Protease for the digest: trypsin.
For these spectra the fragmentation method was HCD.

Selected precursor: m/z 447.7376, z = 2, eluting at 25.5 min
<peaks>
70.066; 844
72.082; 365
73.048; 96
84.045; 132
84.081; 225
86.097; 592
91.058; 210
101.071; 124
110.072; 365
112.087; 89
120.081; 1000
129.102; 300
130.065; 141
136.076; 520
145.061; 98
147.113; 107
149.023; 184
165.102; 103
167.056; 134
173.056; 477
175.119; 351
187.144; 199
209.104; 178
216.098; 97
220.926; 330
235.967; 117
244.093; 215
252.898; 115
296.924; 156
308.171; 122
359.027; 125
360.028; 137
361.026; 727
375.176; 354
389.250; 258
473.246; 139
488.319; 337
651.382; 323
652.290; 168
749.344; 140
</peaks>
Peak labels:
175.119,y1 +R
389.250,y3 +TL
488.319,y4 +V
651.382,y5 +Y
173.056,b2 +DG
244.093,b3 +A
145.061,a2
216.098,a3
72.082,imm(V)
86.097,imm(L/I)
112.087,imm(R-NH3)
136.076,imm(Y)
Peptide matches: {"DGAYVTLR": "99%"}
Molecular formula: C39H63N11O13
Calculated mass: 893.4607 Da
Share of listed intensity explained: 35%
Cleavages seen: 5 of 7
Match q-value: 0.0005
Precursor neutral mass: 893.461 Da
Order taken from the database: D1-G2, T6-L7